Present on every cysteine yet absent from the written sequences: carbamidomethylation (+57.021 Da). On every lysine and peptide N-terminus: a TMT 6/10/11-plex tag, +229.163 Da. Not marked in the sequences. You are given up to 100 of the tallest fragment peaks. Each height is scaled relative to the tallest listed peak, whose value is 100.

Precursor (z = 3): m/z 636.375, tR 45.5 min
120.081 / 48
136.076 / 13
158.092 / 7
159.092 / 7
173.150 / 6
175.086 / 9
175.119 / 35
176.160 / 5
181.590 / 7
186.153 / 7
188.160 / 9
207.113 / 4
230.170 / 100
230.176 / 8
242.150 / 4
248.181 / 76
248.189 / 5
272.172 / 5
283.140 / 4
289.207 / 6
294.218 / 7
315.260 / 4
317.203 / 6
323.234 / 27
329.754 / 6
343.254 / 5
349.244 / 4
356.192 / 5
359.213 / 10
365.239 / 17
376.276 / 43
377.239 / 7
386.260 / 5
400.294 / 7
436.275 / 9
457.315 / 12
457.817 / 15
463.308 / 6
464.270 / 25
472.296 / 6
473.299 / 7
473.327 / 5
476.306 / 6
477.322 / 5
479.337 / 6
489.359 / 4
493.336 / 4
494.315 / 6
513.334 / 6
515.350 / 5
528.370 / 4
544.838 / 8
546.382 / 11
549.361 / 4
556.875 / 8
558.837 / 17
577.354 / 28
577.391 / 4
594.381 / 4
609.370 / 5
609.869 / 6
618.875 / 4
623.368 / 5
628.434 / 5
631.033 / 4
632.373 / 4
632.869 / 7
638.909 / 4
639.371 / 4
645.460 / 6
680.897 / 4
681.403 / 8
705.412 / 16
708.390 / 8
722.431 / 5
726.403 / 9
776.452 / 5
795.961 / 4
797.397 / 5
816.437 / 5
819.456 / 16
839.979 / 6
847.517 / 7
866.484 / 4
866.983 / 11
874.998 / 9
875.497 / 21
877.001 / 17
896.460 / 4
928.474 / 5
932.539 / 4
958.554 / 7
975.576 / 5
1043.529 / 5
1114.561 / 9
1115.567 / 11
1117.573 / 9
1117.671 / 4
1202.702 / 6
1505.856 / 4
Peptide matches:
1. SFLQNLQSDLKR (near certain, 99%)
PTMs: only the fixed ones | Intensity explained: 38% | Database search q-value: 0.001
Fragment assignments: 120.081 is imm F, 158.092 is y1-NH3, 175.119 is y1, 230.170 is whole tag, 289.207 is a1, 317.203 is b1, 323.234 is y3(2+), 356.192 is internal LQN, 436.275 is a2, 464.270 is b2, 515.350 is y2-NH3, 544.838 is y7(2+), 549.361 is a3, 577.354 is b3, 628.434 is y3-NH3, 645.460 is y3, 705.412 is b4, 722.431 is y10(2+), 795.961 is y11(2+), 819.456 is b5, 847.517 is y5, 932.539 is b6, 958.554 is y6-NH3, 975.576 is y6, 1202.702 is y8

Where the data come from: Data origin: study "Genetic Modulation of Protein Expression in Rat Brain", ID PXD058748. Source organism: Rattus norvegicus. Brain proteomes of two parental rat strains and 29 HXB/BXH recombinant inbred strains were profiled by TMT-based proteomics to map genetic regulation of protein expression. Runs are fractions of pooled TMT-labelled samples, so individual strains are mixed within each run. Experimental condition: material: whole brain. The protease here was trypsin. Acquired on Orbitrap Fusion with HCD.